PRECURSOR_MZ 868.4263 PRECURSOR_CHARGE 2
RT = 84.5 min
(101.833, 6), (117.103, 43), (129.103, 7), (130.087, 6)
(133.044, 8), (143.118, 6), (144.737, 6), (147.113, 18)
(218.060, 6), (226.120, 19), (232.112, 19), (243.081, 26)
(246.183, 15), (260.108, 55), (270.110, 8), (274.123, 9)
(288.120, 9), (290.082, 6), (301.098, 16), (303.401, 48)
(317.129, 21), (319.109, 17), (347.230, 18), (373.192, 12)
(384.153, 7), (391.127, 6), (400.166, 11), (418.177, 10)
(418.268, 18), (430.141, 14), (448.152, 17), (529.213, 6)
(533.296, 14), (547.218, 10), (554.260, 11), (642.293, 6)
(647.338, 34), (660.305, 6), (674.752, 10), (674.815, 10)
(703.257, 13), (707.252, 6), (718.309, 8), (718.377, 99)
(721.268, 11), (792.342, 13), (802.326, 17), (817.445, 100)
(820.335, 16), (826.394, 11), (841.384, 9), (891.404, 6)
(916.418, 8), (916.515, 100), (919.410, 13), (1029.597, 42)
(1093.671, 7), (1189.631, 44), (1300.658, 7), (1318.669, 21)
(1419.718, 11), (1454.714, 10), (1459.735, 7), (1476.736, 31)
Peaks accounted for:
147.113 → y1
246.183 → y2
347.230 → y3
418.268 → y4
533.296 → y5
647.338 → y6
718.377 → y7
817.445 → y8
916.515 → y9
1029.597 → y10
1189.631 → y11
1318.669 → y12
1419.718 → y13
1476.736 → y14
260.108 → b2
317.129 → b3
418.177 → b4
547.218 → b5
707.252 → b6
820.335 → b7
919.410 → b8
129.103 → y1-H2O
130.087 → y1-NH3
1300.658 → y12-H2O
400.166 → b4-H2O
529.213 → b5-H2O
802.326 → b7-H2O
232.112 → a2
792.342 → a7
218.060 → int. C[+57.0215]G
270.110 → int. GTE-H2O
274.123 → int. C[+57.0215]L
288.120 → int. GTE
290.082 → int. EC[+57.0215]
301.098 → int. C[+57.0215]GT-H2O
319.109 → int. C[+57.0215]GT
373.192 → int. C[+57.0215]LV
391.127 → int. TEC[+57.0215]
448.152 → int. C[+57.0215]GTE
133.044 → imm C(cam)
Sequences that fit:
1) VC[+57.0215]GTEC[+57.0215]LVVANDATVK | 99%
Modified residues: carbamidomethylation on C2 and carbamidomethylation on C6; Mass error: +5.8 ppm; Bond coverage: 14 of 15; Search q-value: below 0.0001; Species: Drosophila melanogaster; Precursor neutral mass: 1734.838 Da; Residues whose order the peaks leave open: V1-C2

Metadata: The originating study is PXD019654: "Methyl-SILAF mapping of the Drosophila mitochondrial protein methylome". The sample material stems from Drosophila melanogaster. Protease used: trypsin. How were the ions fragmented? By HCD.